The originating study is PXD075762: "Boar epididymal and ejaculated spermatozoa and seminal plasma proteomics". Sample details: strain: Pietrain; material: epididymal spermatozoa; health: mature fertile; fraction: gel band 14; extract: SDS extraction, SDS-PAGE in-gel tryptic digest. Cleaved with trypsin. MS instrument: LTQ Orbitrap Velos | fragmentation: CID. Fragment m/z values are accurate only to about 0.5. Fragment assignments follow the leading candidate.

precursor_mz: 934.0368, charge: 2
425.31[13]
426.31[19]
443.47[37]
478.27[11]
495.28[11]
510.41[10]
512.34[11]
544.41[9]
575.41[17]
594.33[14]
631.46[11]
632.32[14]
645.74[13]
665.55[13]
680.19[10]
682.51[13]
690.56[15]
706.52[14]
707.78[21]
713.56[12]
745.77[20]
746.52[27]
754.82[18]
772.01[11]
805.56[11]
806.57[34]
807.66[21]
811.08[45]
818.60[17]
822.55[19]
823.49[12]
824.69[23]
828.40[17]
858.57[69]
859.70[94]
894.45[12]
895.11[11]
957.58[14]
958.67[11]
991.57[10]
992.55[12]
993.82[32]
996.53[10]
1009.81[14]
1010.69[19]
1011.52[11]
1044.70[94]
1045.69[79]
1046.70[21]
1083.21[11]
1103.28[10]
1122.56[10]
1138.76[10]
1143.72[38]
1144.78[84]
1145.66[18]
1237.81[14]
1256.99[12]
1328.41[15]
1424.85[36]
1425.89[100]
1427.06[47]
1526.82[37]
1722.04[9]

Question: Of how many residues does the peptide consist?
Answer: Length: 18 residues.

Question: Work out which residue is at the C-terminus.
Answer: Lysine, i.e. K.

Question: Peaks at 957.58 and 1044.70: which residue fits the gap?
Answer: The spacing of 87.12 matches serine (S), whose residue mass is 87.03.

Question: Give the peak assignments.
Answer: {"b4-H2O": 425.31, "b4-NH3": 426.31, "b4": 443.47, "a5": 512.34, "y5": 544.41, "b6-NH3": 594.33, "y6": 631.46, "b7-H2O": 706.52, "b8-H2O": 805.56, "b8-NH3": 806.57, "b8-NH3 M+1": 807.66, "b8": 823.49, "y8": 858.57, "y9": 957.58, "y9 M+1": 958.67, "b10-H2O": 991.57, "b10-NH3": 992.55, "y10": 1044.70, "y10 M+1": 1045.69, "y11": 1143.72, "y14": 1424.85}

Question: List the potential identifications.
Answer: NVQTPAIVSVLNSGNILK
ID confidence: confident, 99%

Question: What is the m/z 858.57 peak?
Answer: Assignment for m/z 858.57: y8, i.e. the last 8 residues (LNSGNILK), charge 1+.

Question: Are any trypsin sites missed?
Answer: No missed sites.